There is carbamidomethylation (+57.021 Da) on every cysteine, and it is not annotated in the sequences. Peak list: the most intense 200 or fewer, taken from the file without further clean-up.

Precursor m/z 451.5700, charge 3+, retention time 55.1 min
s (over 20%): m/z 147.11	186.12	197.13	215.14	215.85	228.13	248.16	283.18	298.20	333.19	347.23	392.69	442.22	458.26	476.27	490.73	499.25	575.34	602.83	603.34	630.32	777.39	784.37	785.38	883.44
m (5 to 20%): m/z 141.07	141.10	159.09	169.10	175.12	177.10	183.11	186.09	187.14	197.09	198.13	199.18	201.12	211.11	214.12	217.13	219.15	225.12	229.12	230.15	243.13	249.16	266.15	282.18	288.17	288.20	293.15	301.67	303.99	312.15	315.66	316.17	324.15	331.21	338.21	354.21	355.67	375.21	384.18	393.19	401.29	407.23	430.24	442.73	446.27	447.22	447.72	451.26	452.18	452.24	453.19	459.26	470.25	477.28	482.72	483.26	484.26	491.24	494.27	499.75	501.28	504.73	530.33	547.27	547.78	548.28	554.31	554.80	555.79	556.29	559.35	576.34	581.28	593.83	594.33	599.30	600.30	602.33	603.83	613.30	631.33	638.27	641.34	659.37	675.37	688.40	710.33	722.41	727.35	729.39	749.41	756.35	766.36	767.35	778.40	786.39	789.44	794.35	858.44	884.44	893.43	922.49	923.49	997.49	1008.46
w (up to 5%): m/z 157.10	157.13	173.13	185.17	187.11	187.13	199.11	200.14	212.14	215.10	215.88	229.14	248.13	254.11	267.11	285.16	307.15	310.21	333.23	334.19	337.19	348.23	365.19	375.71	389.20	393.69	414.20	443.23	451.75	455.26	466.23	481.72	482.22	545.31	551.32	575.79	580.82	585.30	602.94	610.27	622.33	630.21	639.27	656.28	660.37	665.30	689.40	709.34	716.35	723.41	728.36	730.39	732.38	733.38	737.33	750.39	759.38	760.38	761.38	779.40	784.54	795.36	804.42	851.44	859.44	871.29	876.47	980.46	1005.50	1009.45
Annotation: y1 at 147.11, y2 at 333.19, y4 at 599.30, y5 at 727.35, y6 at 784.37, y6^2+ at 392.69, y7^2+ at 442.22, y8 at 997.49, y8^2+ at 499.25, y9^2+ at 555.79, b2 at 243.13, b8 at 883.44, y3-H2O at 452.24, y4-H2O at 581.28, y5-H2O at 709.34, y5-NH3 at 710.33, y5-NH3^2+ at 355.67, y6-H2O at 766.36, y6-NH3 at 767.35, y6-NH3^2+ at 384.18, y8-NH3 at 980.46, y8-NH3^2+ at 490.73, y9-NH3^2+ at 547.27, b2-H2O at 225.12, b3-H2O at 338.21, b5-H2O at 551.32, a2 at 215.14, internal-VGQ at 285.16, internal-VGQE at 414.20, internal-EHW at 453.19, imm(W) at 159.09, y2 iso1 at 334.19, y6^2+ iso1 at 393.19, y6^2+ iso2 at 393.69, y7^2+ iso1 at 442.73, y7^2+ iso2 at 443.23, y8-NH3^2+ iso1 at 491.24, y8^2+ iso1 at 499.75, y9-NH3^2+ iso1 at 547.78, y9-NH3^2+ iso2 at 548.28, y4 iso1 at 600.30, y6 iso1 at 785.38, y6 iso2 at 786.39, b8 iso1 at 884.44
Rank 1: ELLNVGQEHWK [0.99]
Formula: C61H93N17O18 | Calculated mass: 1351.6884 Da | Precursor mass error: -0.2 ppm | Bond coverage: 9 of 10 | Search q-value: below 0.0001 | Protein: Sorting nexin (SNX9, F1N6W6) | Location: 444-454 | Neutral mass: 1351.688 Da | Residues whose order the peaks leave open: E1-L2

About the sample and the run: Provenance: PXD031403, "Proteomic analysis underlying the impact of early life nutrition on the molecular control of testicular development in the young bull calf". Sample: Bos taurus. Recorded for this sample: material: testes parenchyma. Digest: trypsin. Tandem mass spectra were obtained on Q Exactive by means of HCD fragmentation.